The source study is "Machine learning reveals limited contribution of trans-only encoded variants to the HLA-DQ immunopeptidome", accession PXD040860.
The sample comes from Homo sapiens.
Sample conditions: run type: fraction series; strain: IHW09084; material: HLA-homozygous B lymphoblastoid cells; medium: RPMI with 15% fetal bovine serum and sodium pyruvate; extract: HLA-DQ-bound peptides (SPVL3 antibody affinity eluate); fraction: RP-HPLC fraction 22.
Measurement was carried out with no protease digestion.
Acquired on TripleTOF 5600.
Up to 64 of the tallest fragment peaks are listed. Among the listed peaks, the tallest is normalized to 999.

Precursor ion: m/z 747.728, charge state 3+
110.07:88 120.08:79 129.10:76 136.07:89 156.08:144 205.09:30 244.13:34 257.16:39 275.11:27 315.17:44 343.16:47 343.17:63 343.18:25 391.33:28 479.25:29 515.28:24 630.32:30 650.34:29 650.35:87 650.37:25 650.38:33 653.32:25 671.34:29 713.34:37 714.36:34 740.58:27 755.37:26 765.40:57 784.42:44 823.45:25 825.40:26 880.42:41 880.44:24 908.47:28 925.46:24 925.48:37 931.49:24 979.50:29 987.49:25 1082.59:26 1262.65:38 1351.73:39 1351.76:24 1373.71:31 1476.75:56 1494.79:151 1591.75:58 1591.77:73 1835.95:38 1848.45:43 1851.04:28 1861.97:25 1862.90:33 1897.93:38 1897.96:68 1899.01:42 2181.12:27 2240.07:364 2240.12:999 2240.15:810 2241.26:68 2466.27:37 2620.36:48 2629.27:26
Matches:
1) RGEPRFISVGYVDDTQFVR [very likely]
Molecular formula: C100H153N29O30
Intensity explained: 15%
Bonds covered: 5 of 18
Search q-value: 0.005
Measured neutral mass: 2240.162 Da
Interpreted peaks:
136.07: imm. Y
120.08: imm. F
1591.77: b(14)+
343.17: b(3)+
765.40: y(6)+
1476.75: b(13)+
315.17: a(3)+
1899.01: y(16)+
880.42: y(7)+
257.16: y(2)-NH3+
1262.65: b(11)+
979.50: y(8)+
1082.59: b(10)-NH3+
650.37: y(5)+